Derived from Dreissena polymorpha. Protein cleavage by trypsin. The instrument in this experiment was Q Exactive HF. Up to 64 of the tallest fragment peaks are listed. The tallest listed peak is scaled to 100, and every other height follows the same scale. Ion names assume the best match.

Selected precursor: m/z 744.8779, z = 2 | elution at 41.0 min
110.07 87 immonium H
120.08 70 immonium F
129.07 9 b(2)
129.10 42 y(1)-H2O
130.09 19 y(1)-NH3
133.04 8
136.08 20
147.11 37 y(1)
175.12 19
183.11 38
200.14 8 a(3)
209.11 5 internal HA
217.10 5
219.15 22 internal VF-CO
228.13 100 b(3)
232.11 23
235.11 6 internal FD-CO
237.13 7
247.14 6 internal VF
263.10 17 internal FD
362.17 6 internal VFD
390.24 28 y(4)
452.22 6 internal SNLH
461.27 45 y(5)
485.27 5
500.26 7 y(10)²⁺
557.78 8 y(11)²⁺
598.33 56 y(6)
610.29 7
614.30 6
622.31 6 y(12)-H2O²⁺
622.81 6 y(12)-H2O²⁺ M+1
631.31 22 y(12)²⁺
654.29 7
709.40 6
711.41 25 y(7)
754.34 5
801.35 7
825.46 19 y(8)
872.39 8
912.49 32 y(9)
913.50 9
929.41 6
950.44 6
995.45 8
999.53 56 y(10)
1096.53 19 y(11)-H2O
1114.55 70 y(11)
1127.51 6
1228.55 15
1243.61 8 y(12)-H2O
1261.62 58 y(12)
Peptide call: GAVFDSSNLHAGSVK
Estimated confidence: 99%
Also possible: none in contention
Calculated monoisotopic mass: 1487.7369 Da
Matched intensity: 80%
Cleavages seen: 11 of 14
Taxon: Dreissena polymorpha
Neutral mass: 1487.741 Da